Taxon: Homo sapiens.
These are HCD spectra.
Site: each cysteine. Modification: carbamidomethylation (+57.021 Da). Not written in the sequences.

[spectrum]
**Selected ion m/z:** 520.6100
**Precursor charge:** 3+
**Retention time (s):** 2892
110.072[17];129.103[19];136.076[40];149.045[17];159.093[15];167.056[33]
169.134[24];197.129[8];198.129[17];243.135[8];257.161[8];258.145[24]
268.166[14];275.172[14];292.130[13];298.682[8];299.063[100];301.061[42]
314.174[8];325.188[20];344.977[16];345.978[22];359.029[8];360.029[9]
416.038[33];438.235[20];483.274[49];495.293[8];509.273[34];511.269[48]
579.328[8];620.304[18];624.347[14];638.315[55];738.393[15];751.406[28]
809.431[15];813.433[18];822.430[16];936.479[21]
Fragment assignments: y2 +QK = 275.172, y3 +Y = 438.235, y4 +A = 509.273, y5 +E = 638.315, y6 +L = 751.406, y7 +A = 822.430, y8 +N = 936.479, b2 +PV = 197.129, b3 +A = 268.166, b4 +G = 325.188, b5 +W = 511.269, b6 +I = 624.347, b7 +N = 738.393, b8 +A = 809.431, y1-H2O = 129.103, y2-H2O = 257.161, y2-NH3 = 258.145, y5-H2O = 620.304, a2 = 169.134, a5 = 483.274, internal-LE = 243.135, internal-YQ = 292.130, internal-ALE = 314.174, immonium Y = 136.076, immonium W = 159.093
Proposed peptides:
  PVAGWINALEAYQK 0.90
Calculated mass: 1558.8144 Da | Mass error: -4.0 ppm | Matched intensity: 61% | Protein: Cytosolic non-specific dipeptidase (CNDP2, Q96KP4) | Residues: 136-149 | Neutral mass: 1558.808 Da | Order not fixed by the main ion series: P1-V2, Q13-K14